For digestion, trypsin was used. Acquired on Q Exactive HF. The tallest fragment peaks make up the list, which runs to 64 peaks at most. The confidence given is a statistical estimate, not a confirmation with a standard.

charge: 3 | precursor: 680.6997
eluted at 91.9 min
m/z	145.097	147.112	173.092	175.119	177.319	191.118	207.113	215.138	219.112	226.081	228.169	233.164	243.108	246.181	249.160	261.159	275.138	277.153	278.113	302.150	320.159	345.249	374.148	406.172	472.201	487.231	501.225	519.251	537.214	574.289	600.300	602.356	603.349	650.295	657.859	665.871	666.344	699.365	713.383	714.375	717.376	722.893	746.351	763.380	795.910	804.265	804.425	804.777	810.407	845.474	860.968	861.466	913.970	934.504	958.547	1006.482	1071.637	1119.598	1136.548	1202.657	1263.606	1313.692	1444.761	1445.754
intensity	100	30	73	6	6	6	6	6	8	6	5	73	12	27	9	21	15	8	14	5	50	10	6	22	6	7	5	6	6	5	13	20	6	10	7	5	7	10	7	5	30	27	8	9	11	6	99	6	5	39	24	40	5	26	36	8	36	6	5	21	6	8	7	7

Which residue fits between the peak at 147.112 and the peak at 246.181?
Delta = 99.069; match: valine (V) (residue mass 99.068).

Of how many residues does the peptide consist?
The peptide has 17 residues.

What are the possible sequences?
TAFIYNQMLIKDQEVVK (almost certain, 99%)

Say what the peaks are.
y(1) at 147.112; y(2) at 246.181; y(3) at 345.249; y(6) at 717.376; y(7) at 845.474; y(8) at 958.547; y(9) at 1071.637; y(11)^2+ at 665.871; y(12)^2+ at 722.893; y(13)^2+ at 804.425; y(14)^2+ at 860.968; y(15)^2+ at 934.504; b(2) at 173.092; b(3) at 320.159; y(2)-18 at 228.169; y(6)-18 at 699.365; y(12)-17^2+ at 714.375; y(13)-17^2+ at 795.910; b(3)-18 at 302.150; a(2) at 145.097; AF-28 internal at 191.118; AF internal at 219.112; FI-28 internal at 233.164; NQ internal at 243.108; IY-28 internal at 249.160; FI internal at 261.159; IY internal at 277.153; YN internal at 278.113; NQM internal at 374.148; YNQ internal at 406.172; DQEV internal at 472.201; NQML internal at 487.231; KDQE internal at 501.225; IYNQ internal at 519.251; YNQM internal at 537.214; y(14)^2+ 13C at 861.466